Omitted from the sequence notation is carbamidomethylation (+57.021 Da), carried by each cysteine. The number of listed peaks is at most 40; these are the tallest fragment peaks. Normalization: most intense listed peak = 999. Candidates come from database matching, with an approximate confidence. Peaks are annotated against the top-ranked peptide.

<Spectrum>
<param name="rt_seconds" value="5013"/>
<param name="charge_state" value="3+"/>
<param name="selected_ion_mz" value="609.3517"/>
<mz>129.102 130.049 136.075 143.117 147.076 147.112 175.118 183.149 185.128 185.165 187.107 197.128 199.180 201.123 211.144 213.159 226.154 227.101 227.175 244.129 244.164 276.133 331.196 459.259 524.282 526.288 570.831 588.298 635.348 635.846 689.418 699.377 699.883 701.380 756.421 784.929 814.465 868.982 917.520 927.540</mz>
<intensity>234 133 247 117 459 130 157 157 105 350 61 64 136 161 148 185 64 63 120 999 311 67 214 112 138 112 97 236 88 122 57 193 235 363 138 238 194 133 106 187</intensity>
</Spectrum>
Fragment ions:
ion	m/z
y1	147.11
y2	244.16
y3	331.20
y4	459.26
y5	588.30
y6	701.38
y7	814.47
y8	927.54
b2	213.16
y1-18	129.10
y2-18	226.15
a2	185.17
Interpretation: LVSNPLFQLLLEQSPK (0.99)
Mass error: -0.9 ppm; Matched intensity: 35%; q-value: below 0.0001; From protein: Uncharacterized protein (PTTT1_LOCUS48862, A0A8J9SH37); Protein positions: 310-325; Taxon: Phaeodactylum tricornutum; Precursor neutral mass: 1825.033 Da; Residues whose order the peaks leave open: L1-V2, S3-Q8

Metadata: Sampled organism(s): Phaeodactylum tricornutum. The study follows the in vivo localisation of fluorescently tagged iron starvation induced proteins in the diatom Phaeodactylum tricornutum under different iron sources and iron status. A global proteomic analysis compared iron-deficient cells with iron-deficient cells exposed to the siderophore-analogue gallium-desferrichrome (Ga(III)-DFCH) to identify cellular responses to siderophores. The sample: material: cells. The enzyme used for digestion was trypsin. The data come from Q Exactive Plus.